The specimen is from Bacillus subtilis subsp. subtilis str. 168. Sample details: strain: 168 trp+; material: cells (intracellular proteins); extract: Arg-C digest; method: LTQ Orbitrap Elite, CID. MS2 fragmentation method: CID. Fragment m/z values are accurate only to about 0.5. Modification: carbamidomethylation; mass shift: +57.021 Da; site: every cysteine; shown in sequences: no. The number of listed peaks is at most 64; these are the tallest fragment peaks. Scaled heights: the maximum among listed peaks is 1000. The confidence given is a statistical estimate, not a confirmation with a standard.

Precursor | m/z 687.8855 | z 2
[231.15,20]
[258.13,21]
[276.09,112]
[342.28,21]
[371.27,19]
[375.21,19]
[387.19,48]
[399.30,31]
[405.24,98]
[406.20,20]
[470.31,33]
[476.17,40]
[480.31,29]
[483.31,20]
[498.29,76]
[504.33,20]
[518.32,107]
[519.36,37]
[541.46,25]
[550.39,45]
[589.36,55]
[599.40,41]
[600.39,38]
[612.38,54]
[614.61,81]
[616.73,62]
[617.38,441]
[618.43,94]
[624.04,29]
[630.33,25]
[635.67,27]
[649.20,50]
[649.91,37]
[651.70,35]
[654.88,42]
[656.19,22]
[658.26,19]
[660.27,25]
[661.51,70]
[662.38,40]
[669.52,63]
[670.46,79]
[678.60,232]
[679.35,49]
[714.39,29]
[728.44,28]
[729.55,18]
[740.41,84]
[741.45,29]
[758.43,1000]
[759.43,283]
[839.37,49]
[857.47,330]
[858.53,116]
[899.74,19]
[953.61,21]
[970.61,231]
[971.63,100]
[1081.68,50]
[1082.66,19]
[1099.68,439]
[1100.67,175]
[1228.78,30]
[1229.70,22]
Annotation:
mz,ion
276.09,y2 +EK
476.17,y4 +AE
661.51,y6 +GK
758.43,y7 +P
857.47,y8 +V
614.61,y11^2 +KEI
518.32,b4
617.38,b5 +V
714.39,b6 +P
1228.78,b11
740.41,y7-H2O
599.40,b5-H2O
589.36,a5
405.24,y3 or b3
970.61,y9 or b9
1099.68,y10 or b10
519.36,b4+i
618.43,b5+i
759.43,y7+i
858.53,y8+i
1229.70,b11+i
What it could be:
* FKEIVPGKAEEK - high
Molecular formula: C63H103N15O19
Share of listed intensity explained: 67%
Measured neutral mass: 1373.756 Da
Stretches of unproven order: K2-I4, G7-K8, A9-E10